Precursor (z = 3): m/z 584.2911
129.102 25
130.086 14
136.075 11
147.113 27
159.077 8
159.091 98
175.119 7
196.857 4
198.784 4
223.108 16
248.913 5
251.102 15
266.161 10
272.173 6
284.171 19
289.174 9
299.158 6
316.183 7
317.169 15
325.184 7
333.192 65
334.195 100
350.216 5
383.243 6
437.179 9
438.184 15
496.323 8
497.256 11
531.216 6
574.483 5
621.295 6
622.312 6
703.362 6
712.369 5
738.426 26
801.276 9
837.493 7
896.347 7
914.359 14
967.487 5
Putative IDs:
1) NDM[Oxidation]AHESLVNQLVHK, 0.99
Mods: oxidation on M3
Elemental formula: C73H119N23O25S
Error: +2.7 ppm
Share of listed intensity explained: 28%
Cleavages seen: 7 of 14
Interpreted peaks:
y1-18	129.10
y1-17	130.09
y1	147.11
y2-18	266.16
y2	284.17
internal LVH	350.22
y3	383.24
y4	496.32
y6	738.43
b7	801.28
y7	837.49
b8-18	896.35
b8	914.36

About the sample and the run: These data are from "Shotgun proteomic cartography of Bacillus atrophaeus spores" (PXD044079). The sample under study is from Bacillus atrophaeus ATCC 9372. Recorded for this sample: strain: ATCC 9372; material: spores; extract: SDS-PAGE single band, trypsin digest. Cleaved with trypsin. Measured on Q Exactive HF.